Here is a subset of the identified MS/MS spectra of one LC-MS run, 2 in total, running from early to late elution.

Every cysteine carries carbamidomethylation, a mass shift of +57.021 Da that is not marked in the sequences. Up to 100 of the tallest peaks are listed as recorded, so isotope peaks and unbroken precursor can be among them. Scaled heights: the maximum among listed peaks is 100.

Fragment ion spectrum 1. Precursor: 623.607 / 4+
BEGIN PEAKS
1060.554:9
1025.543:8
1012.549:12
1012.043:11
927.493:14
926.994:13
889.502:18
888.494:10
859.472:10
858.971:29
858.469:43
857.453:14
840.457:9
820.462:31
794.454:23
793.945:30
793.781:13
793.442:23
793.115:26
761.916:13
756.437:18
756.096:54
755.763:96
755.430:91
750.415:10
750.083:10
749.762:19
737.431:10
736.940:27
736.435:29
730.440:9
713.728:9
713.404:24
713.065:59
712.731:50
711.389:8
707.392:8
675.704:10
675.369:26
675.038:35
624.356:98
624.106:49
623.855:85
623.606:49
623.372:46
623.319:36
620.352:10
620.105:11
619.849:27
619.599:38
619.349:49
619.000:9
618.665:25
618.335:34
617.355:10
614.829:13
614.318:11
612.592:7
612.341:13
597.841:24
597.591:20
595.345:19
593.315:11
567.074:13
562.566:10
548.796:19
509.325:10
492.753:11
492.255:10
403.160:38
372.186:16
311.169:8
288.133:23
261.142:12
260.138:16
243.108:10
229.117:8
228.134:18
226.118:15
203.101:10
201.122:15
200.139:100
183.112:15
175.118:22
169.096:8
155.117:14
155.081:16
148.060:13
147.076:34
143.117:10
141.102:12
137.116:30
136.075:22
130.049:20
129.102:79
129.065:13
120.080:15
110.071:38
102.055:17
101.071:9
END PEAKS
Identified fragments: 175.118: y1, 617.355: y5, 730.440: y6, 736.435: y12(2+), 793.945: y13(2+), 858.469: y14(2+), 926.994: y15(2+), 618.335: y15(3+), 1012.043: y17(2+), 675.038: y17(3+), 712.731: y18(3+), 755.430: y19(3+), 793.115: y20(3+), 228.134: b2, 888.494: b8-NH3, 200.139: a2, 619.349: parent-NH3(4+), 623.606: parent(4+), 101.071: imm. Q, 102.055: imm. E, 110.071: imm. H, 618.665: y15(3+) iso1, 619.000: y15(3+) iso2, 619.599: parent-NH3(4+) iso1, 619.849: parent-NH3(4+) iso2, 620.105: parent-NH3(4+) iso3, 623.855: parent(4+) iso1, 624.106: parent(4+) iso2, 624.356: parent(4+) iso3, 675.369: y17(3+) iso1, 675.704: y17(3+) iso2, 713.065: y18(3+) iso1, 713.404: y18(3+) iso2, 736.940: y12(2+) iso1, 755.763: y19(3+) iso1, 756.096: y19(3+) iso2, 756.437: y19(3+) iso3, 793.442: y20(3+) iso1, 793.781: y20(3+) iso2, 794.454: y13(2+) iso1, 858.971: y14(2+) iso1, 859.472: y14(2+) iso2, 927.493: y15(2+) iso1, 1012.549: y17(2+) iso1
Proposed sequence: NIKLGIHEDSQNRKKLSELLR
Confidence: 0.99
Modifications: none
Chemical formula: C107H187N35O33

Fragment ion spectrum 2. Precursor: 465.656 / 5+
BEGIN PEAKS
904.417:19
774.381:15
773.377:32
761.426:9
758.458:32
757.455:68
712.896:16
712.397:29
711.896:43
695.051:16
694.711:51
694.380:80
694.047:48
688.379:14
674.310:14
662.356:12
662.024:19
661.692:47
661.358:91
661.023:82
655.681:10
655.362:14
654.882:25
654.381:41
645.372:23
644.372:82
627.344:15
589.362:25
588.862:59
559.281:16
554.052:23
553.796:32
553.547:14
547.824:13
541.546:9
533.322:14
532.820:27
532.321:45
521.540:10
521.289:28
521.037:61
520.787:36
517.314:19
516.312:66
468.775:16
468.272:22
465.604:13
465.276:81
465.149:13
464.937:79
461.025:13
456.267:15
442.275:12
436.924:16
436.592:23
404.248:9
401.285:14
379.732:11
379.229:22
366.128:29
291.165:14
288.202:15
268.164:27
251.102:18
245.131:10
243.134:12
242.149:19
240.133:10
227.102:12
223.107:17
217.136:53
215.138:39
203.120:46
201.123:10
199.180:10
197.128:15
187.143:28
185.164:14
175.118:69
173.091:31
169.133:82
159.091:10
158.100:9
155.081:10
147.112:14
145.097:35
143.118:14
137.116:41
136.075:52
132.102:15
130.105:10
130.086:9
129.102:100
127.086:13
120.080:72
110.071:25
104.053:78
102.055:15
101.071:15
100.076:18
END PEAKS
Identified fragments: 175.118: y1, 468.272: y7(2+), 532.321: y8(2+), 588.862: y9(2+), 654.381: y10(2+), 436.592: y10(3+), 711.896: y11(2+), 761.426: y12(2+), 661.023: y16(3+), 694.047: y17(3+), 245.131: b2, 217.136: a2, 102.055: imm. E, 104.053: imm. M, 120.080: imm. F, 436.924: y10(3+) iso1, 468.775: y7(2+) iso1, 532.820: y8(2+) iso1, 533.322: y8(2+) iso2, 589.362: y9(2+) iso1, 654.882: y10(2+) iso1, 661.358: y16(3+) iso1, 661.692: y16(3+) iso2, 662.024: y16(3+) iso3, 694.380: y17(3+) iso1, 694.711: y17(3+) iso2, 695.051: y17(3+) iso3, 712.397: y11(2+) iso1, 712.896: y11(2+) iso2
Proposed sequence: IMVSRSEVDMLKIRSEFKR
Confidence: 0.99
Modifications: none
Chemical formula: C100H174N30O29S2

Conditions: organism=Homo sapiens. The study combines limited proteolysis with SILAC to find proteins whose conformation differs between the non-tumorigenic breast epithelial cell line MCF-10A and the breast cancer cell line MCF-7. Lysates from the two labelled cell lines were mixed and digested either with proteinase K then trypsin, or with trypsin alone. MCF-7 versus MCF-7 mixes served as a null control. The sample: material: cell lysate; method: SILAC, Q Exactive; silac pair: MCF-10A vs MCF-7. enzyme=trypsin. Peptides were fragmented with HCD.